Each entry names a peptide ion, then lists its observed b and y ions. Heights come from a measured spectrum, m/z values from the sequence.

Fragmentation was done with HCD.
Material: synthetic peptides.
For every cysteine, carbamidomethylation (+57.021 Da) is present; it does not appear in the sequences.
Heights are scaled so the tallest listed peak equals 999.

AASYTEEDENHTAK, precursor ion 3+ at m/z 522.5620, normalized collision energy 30
<pre>
ion 1173.502: 340 y(10)
ion 1072.454: 320 y(9)
ion 943.412: 450 y(8)
ion 814.369: 310 y(7)
ion 747.821: 170 y(13)²⁺
ion 712.302: 659 y(12)²⁺
ion 699.342: 130 y(6)
ion 668.786: 340 y(11)²⁺
ion 587.255: 999 y(10)²⁺
ion 570.299: 120 y(5)
ion 536.731: 160 y(9)²⁺
ion 472.209: 110 y(8)²⁺
ion 456.257: 90 y(4)
ion 407.688: 20 y(7)²⁺
ion 350.175: 30 y(6)²⁺
ion 319.198: 120 y(3)
ion 285.653: 30 y(5)²⁺
ion 230.114: 140 b(3)
ion 218.150: 80 y(2)
ion 147.113: 120 y(1)
ion 143.081: 589 b(2)
</pre>

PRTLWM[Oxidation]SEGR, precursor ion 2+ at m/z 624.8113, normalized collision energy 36
<pre>
ion 1017.482: 95 b(8)
ion 995.461: 143 y(8)
ion 654.372: 285 b(5)
ion 448.215: 190 y(4)
ion 361.183: 143 y(3)
ion 355.209: 48 b(3)
ion 254.161: 476 b(2)
ion 232.140: 999 y(2)
ion 175.119: 428 y(1)
</pre>

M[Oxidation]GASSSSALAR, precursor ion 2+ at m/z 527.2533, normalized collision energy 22
<pre>
ion 906.464: 110 y(10)
ion 879.388: 40 b(10)
ion 849.442: 170 y(9)
ion 808.351: 40 b(9)
ion 778.405: 999 y(8)
ion 695.266: 10 b(8)
ion 691.373: 430 y(7)
ion 624.229: 20 b(7)
ion 604.341: 320 y(6)
ion 537.197: 40 b(6)
ion 517.309: 210 y(5)
ion 450.165: 80 b(5)
ion 430.277: 100 y(4)
ion 425.225: 30 y(9)²⁺
ion 363.133: 180 b(4)
ion 359.240: 60 y(3)
ion 276.101: 509 b(3)
ion 246.156: 100 y(2)
ion 205.064: 440 b(2)
ion 175.119: 60 y(1)
</pre>

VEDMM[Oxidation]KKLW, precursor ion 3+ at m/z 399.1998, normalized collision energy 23
<pre>
ion 574.371: 20 y(4)
ion 548.762: 999 y(8)²⁺
ion 496.251: 20 b(8)²⁺
ion 484.241: 360 y(7)²⁺
ion 426.727: 90 y(6)²⁺
ion 361.207: 10 y(5)²⁺
ion 344.145: 20 b(3)
ion 318.181: 20 y(2)
ion 229.118: 60 b(2)
ion 205.097: 70 y(1)
</pre>

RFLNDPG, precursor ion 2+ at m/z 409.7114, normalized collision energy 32
<pre>
ion 646.331: 999 b(5)
ion 531.304: 290 b(4)
ion 417.261: 120 b(3)
ion 304.177: 160 b(2)
ion 288.119: 40 y(3)
ion 173.092: 919 y(2)
</pre>

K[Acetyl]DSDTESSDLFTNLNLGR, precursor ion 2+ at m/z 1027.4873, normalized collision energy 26
<pre>
ion 1883.862: 50 y(17)
ion 1822.834: 40 b(16)
ion 1768.835: 160 y(16)
ion 1709.750: 30 b(15)
ion 1681.803: 110 y(15)
ion 1595.707: 70 b(14)
ion 1566.776: 270 y(14)
ion 1482.623: 40 b(13)
ion 1465.728: 420 y(13)
ion 1368.580: 50 b(12)
ion 1336.686: 929 y(12)
ion 1267.532: 130 b(11)
ion 1249.654: 559 y(11)
ion 1162.621: 400 y(10)
ion 1120.464: 170 b(10)
ion 1047.595: 410 y(9)
ion 1007.380: 210 b(9)
ion 934.510: 959 y(8)
ion 892.353: 40 b(8)
ion 805.321: 140 b(7)
ion 787.442: 999 y(7)
ion 718.289: 260 b(6)
ion 686.394: 500 y(6)
ion 589.246: 180 b(5)
ion 572.352: 330 y(5)
ion 488.199: 380 b(4)
ion 459.267: 599 y(4)
ion 373.172: 240 b(3)
ion 345.224: 280 y(3)
ion 286.140: 440 b(2)
ion 232.140: 480 y(2)
ion 175.119: 90 y(1)
</pre>

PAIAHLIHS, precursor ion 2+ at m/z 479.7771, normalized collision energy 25
<pre>
ion 861.494: 270 y(8)
ion 790.457: 430 y(7)
ion 716.445: 390 b(7)
ion 677.373: 549 y(6)
ion 606.336: 330 y(5)
ion 603.361: 260 b(6)
ion 490.277: 170 b(5)
ion 469.277: 140 y(4)
ion 431.251: 330 y(8)²⁺
ion 427.256: 769 b(8)²⁺
ion 395.732: 300 y(7)²⁺
ion 358.726: 40 b(7)²⁺
ion 356.193: 170 y(3)
ion 353.218: 220 b(4)
ion 339.190: 70 y(6)²⁺
ion 303.672: 60 y(5)²⁺
ion 282.181: 370 b(3)
ion 243.109: 629 y(2)
ion 169.097: 999 b(2)
ion 106.050: 370 y(1)
</pre>